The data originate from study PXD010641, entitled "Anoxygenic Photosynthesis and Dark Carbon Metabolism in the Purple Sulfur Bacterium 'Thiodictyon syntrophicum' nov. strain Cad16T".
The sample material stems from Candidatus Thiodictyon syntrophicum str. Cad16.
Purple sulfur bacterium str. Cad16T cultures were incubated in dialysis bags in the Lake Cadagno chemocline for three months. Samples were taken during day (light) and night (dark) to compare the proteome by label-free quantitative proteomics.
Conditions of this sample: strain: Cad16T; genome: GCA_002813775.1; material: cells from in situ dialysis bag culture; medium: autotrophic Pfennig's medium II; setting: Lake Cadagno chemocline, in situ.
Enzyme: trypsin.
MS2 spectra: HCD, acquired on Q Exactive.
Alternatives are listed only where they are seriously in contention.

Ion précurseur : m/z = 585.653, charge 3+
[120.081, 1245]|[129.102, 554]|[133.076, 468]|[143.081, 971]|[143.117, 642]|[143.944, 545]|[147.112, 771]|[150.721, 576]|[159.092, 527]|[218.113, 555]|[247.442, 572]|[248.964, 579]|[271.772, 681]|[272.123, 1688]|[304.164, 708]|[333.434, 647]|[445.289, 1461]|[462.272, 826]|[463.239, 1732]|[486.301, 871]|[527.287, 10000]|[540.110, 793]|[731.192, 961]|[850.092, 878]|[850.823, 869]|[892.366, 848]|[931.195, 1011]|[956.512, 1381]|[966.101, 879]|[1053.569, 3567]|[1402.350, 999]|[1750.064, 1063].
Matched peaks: y1 = 147.112; y4 = 445.289; y9 = 956.512; y10 = 1053.569; y10++ = 527.287; b2 = 143.081; b3 = 272.123; y1-H2O = 129.102; imm F = 120.081
Top candidate: AAELGFLPPDALDAARK (confidence 90%)
Modified residues: none; Elemental formula: C79H127N21O24; Matched intensity: 54%; Protein match: Alpha-2-macroglobulin (THSYN_11970, A0A2K8U7S7); Position in protein: 134-150